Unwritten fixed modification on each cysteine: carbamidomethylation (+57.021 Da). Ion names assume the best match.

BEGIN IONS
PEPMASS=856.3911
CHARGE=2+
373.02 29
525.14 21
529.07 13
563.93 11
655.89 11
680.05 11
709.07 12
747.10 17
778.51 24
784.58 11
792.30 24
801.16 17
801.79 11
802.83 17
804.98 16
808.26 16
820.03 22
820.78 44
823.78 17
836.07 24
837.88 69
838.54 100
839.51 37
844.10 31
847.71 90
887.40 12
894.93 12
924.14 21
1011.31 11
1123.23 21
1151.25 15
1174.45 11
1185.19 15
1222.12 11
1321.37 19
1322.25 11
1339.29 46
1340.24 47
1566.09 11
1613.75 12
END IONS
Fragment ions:
- y3, 373.02
- y5, 529.07
- y9, 887.40
- y11, 1123.23
- b8, 924.14
- b9, 1011.31
- b13, 1339.29
- b6-NH3, 709.07
- b7-NH3, 808.26
- b13-H2O, 1321.37
- b13-H2O isotope, 1322.25
- b13 isotope, 1340.24
Putative peptide: ENSEEHVVSGDGVPEK
Confidence: confident
PTMs: none
Calculated mass: 1710.7697 Da
Intensity explained: 27%
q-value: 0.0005
Protein: Uncharacterized protein (KP509_37G060700, A0A8T2Q9V6)
Residues: 1543-1558
Species: Ceratopteris richardii
Neutral mass: 1710.768 Da
Order taken from the database: E1-E5, H6-V7, G10-D11, G12-V13, P14-K16

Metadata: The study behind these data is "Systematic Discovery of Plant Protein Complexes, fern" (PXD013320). Taxonomy: Ceratopteris richardii. Digestion: trypsin. Source instrument: Orbitrap Fusion. Fragments were measured at unit resolution, so match them within 0.5 m/z.